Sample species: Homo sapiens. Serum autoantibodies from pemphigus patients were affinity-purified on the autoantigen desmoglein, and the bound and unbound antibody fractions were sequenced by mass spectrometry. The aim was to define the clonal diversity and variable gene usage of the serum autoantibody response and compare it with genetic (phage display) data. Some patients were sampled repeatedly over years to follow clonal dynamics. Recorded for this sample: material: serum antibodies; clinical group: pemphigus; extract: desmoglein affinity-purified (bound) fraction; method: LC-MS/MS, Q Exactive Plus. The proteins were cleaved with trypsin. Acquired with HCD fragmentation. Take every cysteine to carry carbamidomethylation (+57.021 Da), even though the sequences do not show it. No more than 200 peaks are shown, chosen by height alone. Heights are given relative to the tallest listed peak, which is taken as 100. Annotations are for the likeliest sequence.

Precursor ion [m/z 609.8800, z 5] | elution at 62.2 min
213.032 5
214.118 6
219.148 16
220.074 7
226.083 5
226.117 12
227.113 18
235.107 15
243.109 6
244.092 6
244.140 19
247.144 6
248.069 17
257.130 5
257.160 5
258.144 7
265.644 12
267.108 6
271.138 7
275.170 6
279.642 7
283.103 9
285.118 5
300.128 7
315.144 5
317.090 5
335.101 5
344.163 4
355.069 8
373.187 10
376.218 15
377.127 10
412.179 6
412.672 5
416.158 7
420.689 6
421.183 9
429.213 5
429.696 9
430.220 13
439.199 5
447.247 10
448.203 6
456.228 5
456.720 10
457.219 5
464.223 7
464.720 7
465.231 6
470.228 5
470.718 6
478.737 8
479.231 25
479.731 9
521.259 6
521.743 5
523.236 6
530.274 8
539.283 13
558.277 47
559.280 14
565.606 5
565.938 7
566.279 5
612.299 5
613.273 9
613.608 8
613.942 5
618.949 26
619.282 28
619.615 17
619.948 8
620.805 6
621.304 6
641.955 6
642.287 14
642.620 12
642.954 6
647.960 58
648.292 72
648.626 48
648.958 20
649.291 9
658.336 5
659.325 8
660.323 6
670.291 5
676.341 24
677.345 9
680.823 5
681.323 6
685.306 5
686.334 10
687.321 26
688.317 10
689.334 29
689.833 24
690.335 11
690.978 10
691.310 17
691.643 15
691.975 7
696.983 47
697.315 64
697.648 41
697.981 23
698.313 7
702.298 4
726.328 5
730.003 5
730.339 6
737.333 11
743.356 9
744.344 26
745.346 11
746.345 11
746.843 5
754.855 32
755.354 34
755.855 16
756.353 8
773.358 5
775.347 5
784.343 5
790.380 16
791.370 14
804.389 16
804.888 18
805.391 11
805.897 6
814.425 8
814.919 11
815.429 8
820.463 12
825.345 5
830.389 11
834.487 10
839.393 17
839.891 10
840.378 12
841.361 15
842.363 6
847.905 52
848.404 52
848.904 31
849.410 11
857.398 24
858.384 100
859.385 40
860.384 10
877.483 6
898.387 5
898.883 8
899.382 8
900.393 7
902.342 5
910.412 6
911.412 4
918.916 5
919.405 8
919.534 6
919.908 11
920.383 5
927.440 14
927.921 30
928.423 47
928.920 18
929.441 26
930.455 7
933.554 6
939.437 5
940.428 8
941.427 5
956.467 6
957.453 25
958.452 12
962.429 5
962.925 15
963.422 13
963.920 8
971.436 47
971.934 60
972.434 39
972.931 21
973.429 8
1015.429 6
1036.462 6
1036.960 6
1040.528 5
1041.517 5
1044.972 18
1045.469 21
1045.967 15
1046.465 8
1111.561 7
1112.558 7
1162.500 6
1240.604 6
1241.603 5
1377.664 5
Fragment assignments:
275.170 y2
376.218 y3
539.283 y4
676.341 y5
226.117 y5³⁺
790.380 y6
927.440 y7
464.223 y7²⁺
1040.528 y8
1111.561 y9
1240.604 y10
620.805 y10²⁺
1377.664 y11
689.334 y11²⁺
754.855 y12²⁺
804.389 y13²⁺
847.905 y14²⁺
565.606 y14³⁺
927.921 y15²⁺
618.949 y15³⁺
971.436 y16²⁺
647.960 y16³⁺
1044.972 y17²⁺
696.983 y17³⁺
730.003 y18³⁺
244.140 b2
430.220 b3
558.277 b4
279.642 b4²⁺
687.321 b5
344.163 b5²⁺
744.344 b6
858.384 b7
429.696 b7²⁺
957.453 b8
479.231 b8²⁺
257.160 y2-H2O
258.144 y2-NH3
773.358 y6-NH3
910.412 y7-NH3
680.823 y11-NH3²⁺
746.345 y12-NH3²⁺
839.393 y14-NH3²⁺
918.916 y15-H2O²⁺
919.405 y15-NH3²⁺
962.429 y16-H2O²⁺
962.925 y16-NH3²⁺
1036.462 y17-NH3²⁺
227.113 b2-NH3
670.291 b5-NH3
726.328 b6-H2O
840.378 b7-H2O
841.361 b7-NH3
420.689 b7-H2O²⁺
421.183 b7-NH3²⁺
939.437 b8-H2O
940.428 b8-NH3
470.228 b8-H2O²⁺
470.718 b8-NH3²⁺
659.325 a5
830.389 a7
214.118 int(NV)
219.148 int(VF-CO)
220.074 int(SC-CO)
235.107 int(FS)
247.144 int(VF)
248.069 int(SC)
267.108 int(HE)
271.138 int(GNV)
315.144 int(WQ)
317.090 int(SCS-H2O)
335.101 int(SCS)
464.720 y7²⁺ isotope
479.731 b8²⁺ isotope
559.280 b4 isotope
565.938 y14³⁺ isotope
619.282 y15³⁺ isotope
619.615 y15³⁺ 2nd isotope
619.948 y15³⁺ 3rd isotope
621.304 y10²⁺ isotope
648.292 y16³⁺ isotope
648.626 y16³⁺ 2nd isotope
648.958 y16³⁺ 3rd isotope
660.323 a5 isotope
677.345 y5 isotope
681.323 y11-NH3²⁺ isotope
689.833 y11²⁺ isotope
690.335 y11²⁺ 2nd isotope
697.315 y17³⁺ isotope
697.648 y17³⁺ 2nd isotope
697.981 y17³⁺ 3rd isotope
730.339 y18³⁺ isotope
745.346 b6 isotope
746.843 y12-NH3²⁺ isotope
755.354 y12²⁺ isotope
755.855 y12²⁺ 2nd isotope
756.353 y12²⁺ 3rd isotope
804.888 y13²⁺ isotope
805.391 y13²⁺ 2nd isotope
805.897 y13²⁺ 3rd isotope
839.891 y14-NH3²⁺ isotope
842.363 b7-NH3 isotope
848.404 y14²⁺ isotope
848.904 y14²⁺ 2nd isotope
849.410 y14²⁺ 3rd isotope
859.385 b7 isotope
860.384 b7 2nd isotope
911.412 y7-NH3 isotope
919.908 y15-NH3²⁺ isotope
928.423 y15²⁺ isotope
928.920 y15²⁺ 2nd isotope
941.427 b8-NH3 isotope
958.452 b8 isotope
963.422 y16-NH3²⁺ isotope
963.920 y16-NH3²⁺ 2nd isotope
971.934 y16²⁺ isotope
972.434 y16²⁺ 2nd isotope
972.931 y16²⁺ 3rd isotope
1036.960 y17-NH3²⁺ isotope
1045.469 y17²⁺ isotope
1045.967 y17²⁺ 2nd isotope
1046.465 y17²⁺ 3rd isotope
1112.558 y9 isotope
1241.603 y10 isotope
Putative IDs:
* SRWQEGNVFSCSVMHEALHNHYTQK (moderate)
* SRWQQ[Deamidated]GNVFSCSVMHEALHNHYTQK (very low)
* SRWQQGN[Deamidated]VFSCSVMHEALHNHYTQK (very low)